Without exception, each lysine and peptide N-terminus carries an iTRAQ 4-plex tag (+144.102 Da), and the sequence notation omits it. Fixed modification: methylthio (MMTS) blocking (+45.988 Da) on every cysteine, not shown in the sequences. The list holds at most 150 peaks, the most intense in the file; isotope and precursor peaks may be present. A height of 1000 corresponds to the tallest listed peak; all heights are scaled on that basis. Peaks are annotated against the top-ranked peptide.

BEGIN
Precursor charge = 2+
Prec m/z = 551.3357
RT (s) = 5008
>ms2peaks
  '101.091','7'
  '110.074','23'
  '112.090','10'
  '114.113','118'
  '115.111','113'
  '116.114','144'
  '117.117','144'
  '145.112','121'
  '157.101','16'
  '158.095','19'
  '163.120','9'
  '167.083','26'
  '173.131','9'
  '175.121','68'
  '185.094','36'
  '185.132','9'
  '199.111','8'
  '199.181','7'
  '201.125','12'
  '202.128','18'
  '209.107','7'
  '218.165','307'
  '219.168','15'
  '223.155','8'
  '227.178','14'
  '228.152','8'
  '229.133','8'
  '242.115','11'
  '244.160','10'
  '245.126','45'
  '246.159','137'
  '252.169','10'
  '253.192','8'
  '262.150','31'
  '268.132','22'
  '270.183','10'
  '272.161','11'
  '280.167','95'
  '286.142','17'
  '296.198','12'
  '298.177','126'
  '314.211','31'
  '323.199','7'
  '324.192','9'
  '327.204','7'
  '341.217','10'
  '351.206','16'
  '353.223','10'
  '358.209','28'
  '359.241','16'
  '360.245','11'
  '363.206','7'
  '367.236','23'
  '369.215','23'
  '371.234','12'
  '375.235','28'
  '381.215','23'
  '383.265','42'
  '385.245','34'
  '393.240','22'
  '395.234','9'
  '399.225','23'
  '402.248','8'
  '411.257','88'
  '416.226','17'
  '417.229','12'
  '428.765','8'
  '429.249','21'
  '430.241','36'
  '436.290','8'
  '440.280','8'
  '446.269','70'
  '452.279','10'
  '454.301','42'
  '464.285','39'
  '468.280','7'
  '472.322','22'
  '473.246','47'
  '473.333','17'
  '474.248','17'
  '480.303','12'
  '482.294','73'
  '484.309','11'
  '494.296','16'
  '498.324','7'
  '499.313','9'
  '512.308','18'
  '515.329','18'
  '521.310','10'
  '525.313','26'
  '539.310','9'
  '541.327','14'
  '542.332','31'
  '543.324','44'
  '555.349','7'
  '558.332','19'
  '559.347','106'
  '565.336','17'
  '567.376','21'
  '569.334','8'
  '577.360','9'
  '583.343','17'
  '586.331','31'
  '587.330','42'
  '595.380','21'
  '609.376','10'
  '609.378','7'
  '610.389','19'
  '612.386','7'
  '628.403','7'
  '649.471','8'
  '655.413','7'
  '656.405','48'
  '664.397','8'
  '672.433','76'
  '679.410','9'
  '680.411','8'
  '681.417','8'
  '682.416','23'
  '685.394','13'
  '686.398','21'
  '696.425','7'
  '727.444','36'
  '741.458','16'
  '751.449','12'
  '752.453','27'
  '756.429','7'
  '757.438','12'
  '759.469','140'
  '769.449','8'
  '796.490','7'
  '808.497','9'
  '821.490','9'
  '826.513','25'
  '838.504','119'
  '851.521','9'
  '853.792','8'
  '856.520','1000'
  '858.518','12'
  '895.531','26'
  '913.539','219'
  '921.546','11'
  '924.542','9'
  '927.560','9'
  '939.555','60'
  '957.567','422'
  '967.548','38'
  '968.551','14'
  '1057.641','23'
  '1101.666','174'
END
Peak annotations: 114.113 is reporter | 115.111 is reporter | 116.114 is reporter | 117.117 is reporter | 158.095 is y1-NH3 | 175.121 is y1 | 201.125 is int SL | 218.165 is a1 | 219.168 is a1 isotope | 245.126 is y2-NH3 | 246.159 is b1 | 262.150 is y2 | 272.161 is int ALS | 280.167 is int PSL-H2O | 298.177 is int PSL | 358.209 is y3-NH3 | 371.234 is y7-H2O(2+) | 375.235 is y3 | 385.245 is int SLLA | 402.248 is a3 | 411.257 is int PSLL | 428.765 is y8(2+) | 429.249 is y4-NH3 | 430.241 is b3 | 446.269 is y4 | 482.294 is int PSLLA | 515.329 is a4 | 525.313 is b4-H2O | 542.332 is precursor-H2O(2+) | 543.324 is b4 | 559.347 is y5 | 595.380 is int PSLLAL | 655.413 is y6-NH3 | 656.405 is b5 | 672.433 is y6 | 727.444 is b6 | 741.458 is y7-H2O | 759.469 is y7 | 838.504 is y8-H2O | 856.520 is y8 | 927.560 is b8 | 1101.666 is precursor
Likeliest peptide: TPSLLALSR - 99%
PTMs: only the fixed ones | Formula: C46[13C]3H88N13[15N]O14 | Theoretical neutral mass: 1100.6675 Da | Explained intensity: 61%

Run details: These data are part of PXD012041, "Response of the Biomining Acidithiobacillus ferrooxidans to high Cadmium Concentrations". The sample was prepared from Acidithiobacillus ferrooxidans ATCC 53993. The digest was prepared with trypsin. Data acquired on TripleTOF 5600.